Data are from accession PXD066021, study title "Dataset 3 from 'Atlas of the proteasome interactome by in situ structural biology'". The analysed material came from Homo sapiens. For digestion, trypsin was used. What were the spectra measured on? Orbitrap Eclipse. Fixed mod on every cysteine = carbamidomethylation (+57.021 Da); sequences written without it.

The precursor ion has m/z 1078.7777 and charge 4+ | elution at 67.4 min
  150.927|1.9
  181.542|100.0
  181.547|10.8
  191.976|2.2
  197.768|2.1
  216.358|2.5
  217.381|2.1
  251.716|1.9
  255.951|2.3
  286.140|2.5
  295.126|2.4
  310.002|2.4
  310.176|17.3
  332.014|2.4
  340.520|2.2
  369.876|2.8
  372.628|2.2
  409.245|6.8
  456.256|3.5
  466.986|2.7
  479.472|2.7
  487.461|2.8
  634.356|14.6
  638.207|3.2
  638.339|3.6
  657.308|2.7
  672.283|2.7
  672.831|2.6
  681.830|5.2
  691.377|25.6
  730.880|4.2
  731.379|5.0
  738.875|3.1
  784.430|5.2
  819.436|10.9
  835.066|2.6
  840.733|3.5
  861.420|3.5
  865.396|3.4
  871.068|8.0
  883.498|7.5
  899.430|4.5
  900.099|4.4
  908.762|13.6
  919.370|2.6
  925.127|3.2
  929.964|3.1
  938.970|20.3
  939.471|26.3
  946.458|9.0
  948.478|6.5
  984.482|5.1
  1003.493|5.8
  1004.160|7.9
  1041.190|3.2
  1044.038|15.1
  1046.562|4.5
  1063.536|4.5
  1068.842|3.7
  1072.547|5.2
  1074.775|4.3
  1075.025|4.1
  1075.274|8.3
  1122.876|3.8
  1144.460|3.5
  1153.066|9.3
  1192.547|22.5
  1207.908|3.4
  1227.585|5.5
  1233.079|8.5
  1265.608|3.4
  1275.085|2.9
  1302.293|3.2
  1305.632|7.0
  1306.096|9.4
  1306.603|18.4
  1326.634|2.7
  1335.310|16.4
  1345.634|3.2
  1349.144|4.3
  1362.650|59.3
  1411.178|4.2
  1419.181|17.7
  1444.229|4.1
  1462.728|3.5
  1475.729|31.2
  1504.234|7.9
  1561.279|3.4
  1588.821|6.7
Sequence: RIADISQVYTQNAEMRPLGCCM(+15.99)ILIGIDEEQGPQVYK [very strong]
Modified residues: oxidation on M22 | Calculated mass: 4311.0796 Da | Share of listed intensity explained: 57% | Bond coverage: 21 of 36 | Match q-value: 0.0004 | Species: Homo sapiens | Neutral mass: 4311.082 Da | Stretches of unproven order: R1-D4, I5-Q7, T10-Q11, N12-A13, E14-R16, P17-L18, C20-M22, D28-E29, P33-Q34, Y36-K37
Annotated peaks: y12 (1362.65); y13 (1475.73); b16++ isotope (939.47); y6 (691.38); y10 (1192.55); b16++ (938.97); b22++ isotope (1306.60); b24++ (1419.18); y2 (310.18); b18++ (1044.04); y5 (634.36); b23+++ (908.76); y7 (819.44); b22++ (1306.10); b24+++ (946.46); b22+++ (871.07); b26++ (1504.23); b8 (883.50); y11 (1305.63); y3 (409.25); y14 (1588.82); y8 (948.48); y12++ (681.83); b7 (784.43); b19++ (1072.55); b13++ isotope (731.38); b19-H2O++ (1063.54); b9 (1046.56); b13++ (730.88); b11++ (638.34); b4 (456.26); b31+++ (1207.91); y12-NH3 (1345.63); b16-H2O++ (929.96); y12-H2O++ (672.83); GID internal (286.14)